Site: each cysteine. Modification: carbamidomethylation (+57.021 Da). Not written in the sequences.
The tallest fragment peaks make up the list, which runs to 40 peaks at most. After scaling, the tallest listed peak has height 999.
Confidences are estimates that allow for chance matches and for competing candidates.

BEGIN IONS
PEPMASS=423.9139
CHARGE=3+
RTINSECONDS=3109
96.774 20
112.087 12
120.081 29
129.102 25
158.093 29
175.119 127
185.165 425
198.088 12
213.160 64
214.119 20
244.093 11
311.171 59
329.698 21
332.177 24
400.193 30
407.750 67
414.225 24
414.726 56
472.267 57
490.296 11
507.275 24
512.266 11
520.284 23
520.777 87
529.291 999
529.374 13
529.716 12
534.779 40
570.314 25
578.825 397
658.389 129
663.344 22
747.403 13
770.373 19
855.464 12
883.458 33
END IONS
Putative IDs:
  LVNERPATTLR: 0.99
Elemental formula: C54H96N18O17
Calculated monoisotopic mass: 1268.7201 Da
Cleavages seen: 7 of 10
Protein match: Glutamate synthase [NADPH] large chain (gltB, P09831)
Residues: 821-831
Organism: Escherichia coli
Peaks accounted for:
y9++	529.291
a2	185.165
y10++	578.825
y6	658.389
y1	175.119
y9-NH3++	520.777
y7++	407.750
b2	213.160
y8++	472.267
internal NER	400.193
y1-NH3	158.093
y10-NH3++	570.314
y9-H2O++	520.284
y6++	329.698
internal VN	214.119
immonium R-NH3	112.087
internal NE	244.093
y4	490.296

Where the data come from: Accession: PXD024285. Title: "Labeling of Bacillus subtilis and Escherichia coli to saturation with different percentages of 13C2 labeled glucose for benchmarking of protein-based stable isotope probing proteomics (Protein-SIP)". Species in the dataset: Escherichia coli and Bacillus subtilis subsp. subtilis 6051-HGW. Sample conditions: strain: K12; material: cells; medium: M9 minimal medium with glucose; treatment: glucose-2-13C labeling; dose: 0% 13C2 glucose (natural abundance). The peptides come from proteins digested with trypsin. How were the spectra acquired? On Q Exactive Plus, using HCD.